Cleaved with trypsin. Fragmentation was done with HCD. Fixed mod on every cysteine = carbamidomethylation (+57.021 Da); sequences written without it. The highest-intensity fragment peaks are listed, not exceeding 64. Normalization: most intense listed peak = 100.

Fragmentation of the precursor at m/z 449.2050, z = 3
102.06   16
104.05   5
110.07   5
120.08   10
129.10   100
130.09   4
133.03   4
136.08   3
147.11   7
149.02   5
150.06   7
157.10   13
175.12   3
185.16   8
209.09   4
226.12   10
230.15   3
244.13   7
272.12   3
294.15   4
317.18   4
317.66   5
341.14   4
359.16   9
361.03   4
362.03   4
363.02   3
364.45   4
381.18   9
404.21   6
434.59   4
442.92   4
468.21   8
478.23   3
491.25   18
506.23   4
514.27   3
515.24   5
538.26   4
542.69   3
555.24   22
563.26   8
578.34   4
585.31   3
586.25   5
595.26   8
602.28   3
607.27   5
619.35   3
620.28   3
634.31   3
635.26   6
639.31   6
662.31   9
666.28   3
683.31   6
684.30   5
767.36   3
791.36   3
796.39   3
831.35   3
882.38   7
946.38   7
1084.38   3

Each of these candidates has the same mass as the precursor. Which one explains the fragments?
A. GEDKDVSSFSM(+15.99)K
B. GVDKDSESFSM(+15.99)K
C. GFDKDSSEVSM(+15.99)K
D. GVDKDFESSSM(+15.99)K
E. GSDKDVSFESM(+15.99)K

D, i.e. GVDKDFESSSM(+15.99)K. Matches (b and y ions) = 3 for A, 10 for B, 3 for C, 14 for D and 4 for E.

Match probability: 99%
Annotation: a2 (129.10) | y5 (555.24) | y5-CH4SO (491.25) | imm E (102.06) | b2 (157.10) | imm F (120.08) | b6 (662.31) | y3 (381.18) | internal DKD (359.16) | y10²⁺ (595.26) | y4 (468.21) | y10-CH4SO²⁺ (563.26) | y8 (946.38) | y1 (147.11) | y8-CH4SO (882.38) | a3 (244.13) | y4-CH4SO (404.21) | y10-H2O²⁺ (586.25) | imm M (104.05) | y6 (684.30) | b5 (515.24) | y2 (294.15) | internal DKDF (506.23) | y1-NH3 (130.09) | y3-CH4SO (317.18) | y7 (831.35) | b7 (791.36) | y2-CH4SO (230.15) | y7-CH4SO (767.36) | y6-H2O (666.28) | b3 (272.12)